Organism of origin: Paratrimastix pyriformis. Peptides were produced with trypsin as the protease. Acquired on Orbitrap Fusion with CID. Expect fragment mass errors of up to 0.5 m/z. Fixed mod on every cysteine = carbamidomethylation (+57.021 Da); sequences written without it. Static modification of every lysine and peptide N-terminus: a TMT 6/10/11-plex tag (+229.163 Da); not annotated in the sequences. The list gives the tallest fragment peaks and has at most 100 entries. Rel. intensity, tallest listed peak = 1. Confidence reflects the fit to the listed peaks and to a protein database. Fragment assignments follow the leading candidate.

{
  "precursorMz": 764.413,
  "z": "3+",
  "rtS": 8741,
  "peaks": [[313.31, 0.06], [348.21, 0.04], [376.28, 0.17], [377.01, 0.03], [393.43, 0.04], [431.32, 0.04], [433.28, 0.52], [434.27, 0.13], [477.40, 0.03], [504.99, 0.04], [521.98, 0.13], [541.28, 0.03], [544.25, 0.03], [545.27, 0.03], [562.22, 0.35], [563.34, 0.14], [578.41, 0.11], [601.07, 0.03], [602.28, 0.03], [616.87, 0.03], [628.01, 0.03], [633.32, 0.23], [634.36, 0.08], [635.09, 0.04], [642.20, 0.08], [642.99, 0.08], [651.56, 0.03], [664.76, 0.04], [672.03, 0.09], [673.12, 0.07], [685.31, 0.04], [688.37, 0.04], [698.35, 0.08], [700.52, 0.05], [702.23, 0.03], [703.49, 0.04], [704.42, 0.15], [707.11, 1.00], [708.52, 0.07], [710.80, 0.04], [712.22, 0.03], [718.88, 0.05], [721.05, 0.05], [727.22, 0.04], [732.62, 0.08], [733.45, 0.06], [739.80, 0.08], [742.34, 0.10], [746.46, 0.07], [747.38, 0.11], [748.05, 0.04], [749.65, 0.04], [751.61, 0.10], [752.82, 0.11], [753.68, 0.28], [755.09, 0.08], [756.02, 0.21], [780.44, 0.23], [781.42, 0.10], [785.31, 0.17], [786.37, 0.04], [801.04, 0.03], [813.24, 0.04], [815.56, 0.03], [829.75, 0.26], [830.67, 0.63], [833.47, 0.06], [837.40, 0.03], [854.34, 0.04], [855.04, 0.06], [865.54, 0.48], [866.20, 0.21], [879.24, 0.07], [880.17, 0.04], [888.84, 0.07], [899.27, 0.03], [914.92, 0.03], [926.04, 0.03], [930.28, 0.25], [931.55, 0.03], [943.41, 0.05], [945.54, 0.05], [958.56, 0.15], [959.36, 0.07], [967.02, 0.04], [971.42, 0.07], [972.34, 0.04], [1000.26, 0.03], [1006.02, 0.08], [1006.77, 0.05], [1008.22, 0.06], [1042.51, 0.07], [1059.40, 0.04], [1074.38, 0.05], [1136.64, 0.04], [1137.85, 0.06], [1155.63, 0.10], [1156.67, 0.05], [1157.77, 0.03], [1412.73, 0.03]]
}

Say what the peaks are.
| m/z | ion |
|---|---|
| 376.28 | y1 |
| 433.28 | y2 |
| 562.22 | y3 |
| 633.32 | y4 |
| 780.44 | y5 |
| 1136.64 | y8 |
| 753.68 | y12²⁺ |
| 785.31 | b6 |
| 971.42 | b8 |
| 1042.51 | b9 |
| 521.98 | b9²⁺ |
| 1155.63 | b10 |
| 578.41 | b10²⁺ |
| 642.20 | b11²⁺ |
| 1412.73 | b12 |
| 707.11 | b12²⁺ |
| 829.75 | b14²⁺ |
| 865.54 | b15²⁺ |
| 930.28 | b16²⁺ |
| 958.56 | b17²⁺ |
| 747.38 | b13-H2O²⁺ |
| 434.27 | y2+i |
| 563.34 | y3+i |
| 634.36 | y4+i |
| 781.42 | y5+i |
| 786.37 | b6+i |
| 972.34 | b8+i |
| 1156.67 | b10+i |

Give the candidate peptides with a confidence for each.
GNEAAIGEALQEVFAEGK
Reliability: confident

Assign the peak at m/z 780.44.
That's y5 at m/z 780.44, in other words the last 5 residues (FAEGK), charge 1+.